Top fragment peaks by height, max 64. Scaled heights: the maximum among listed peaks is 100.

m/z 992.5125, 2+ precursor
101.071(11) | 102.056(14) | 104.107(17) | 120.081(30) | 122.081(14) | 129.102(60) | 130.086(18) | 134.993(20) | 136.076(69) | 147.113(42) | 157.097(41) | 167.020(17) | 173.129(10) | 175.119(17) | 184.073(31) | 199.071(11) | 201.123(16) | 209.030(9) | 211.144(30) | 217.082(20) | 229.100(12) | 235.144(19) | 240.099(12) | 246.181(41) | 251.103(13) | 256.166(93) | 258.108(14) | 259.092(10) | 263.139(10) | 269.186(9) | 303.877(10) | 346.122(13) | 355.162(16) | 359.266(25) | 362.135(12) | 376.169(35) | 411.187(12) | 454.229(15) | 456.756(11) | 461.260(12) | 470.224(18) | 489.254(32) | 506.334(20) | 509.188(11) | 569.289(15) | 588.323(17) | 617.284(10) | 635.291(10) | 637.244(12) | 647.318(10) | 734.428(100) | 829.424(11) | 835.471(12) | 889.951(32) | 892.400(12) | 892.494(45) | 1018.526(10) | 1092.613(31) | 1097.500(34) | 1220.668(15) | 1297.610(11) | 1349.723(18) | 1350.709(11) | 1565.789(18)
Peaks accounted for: 147.113 y1 +K, 246.181 y2 +V, 359.266 y3 +I, 506.334 y4 +F, 734.428 y6 +PM, 835.471 y7 +T, 892.494 y8 +G, 1092.613 y10 +VT, 1220.668 y11 +Q, 1349.723 y12 +E, 1565.789 y14 +SE, 157.097 b2 +GV, 256.166 b3 +V, 892.400 b8, 130.086 y1-NH3, 129.102 a2, 173.129 internal VT-CO, 199.071 internal SE-H2O, 201.123 internal VT, 217.082 internal SE, 229.100 internal PM, 235.144 internal VY-CO, 240.099 internal EQ-H2O, 251.103 internal YS, 258.108 internal EQ, 259.092 internal EE, 263.139 internal VY, 346.122 internal SEE, 376.169 internal PMF, 489.254 internal PMFI, 509.188 internal YSEE, 588.323 internal PMFIV, 101.071 immonium Q, 102.056 immonium E, 120.081 immonium F, 136.076 immonium Y
Ranked matches: {"GVVYSEEQVTGTPMFIVK": 0.99}
Mods: none | Formula: C90H142N20O28S | Theoretical neutral mass: 1983.0023 Da | Precursor error: +4.1 ppm | Explained intensity: 69% | Neutral mass: 1983.010 Da | Residues whose order the peaks leave open: G1-V2, S5-E6, V9-T10, P13-M14

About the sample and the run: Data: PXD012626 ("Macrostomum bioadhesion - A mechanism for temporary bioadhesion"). Biological source: Macrostomum lignano. The digesting enzyme was trypsin. Which instrument and fragmentation? Q Exactive and HCD.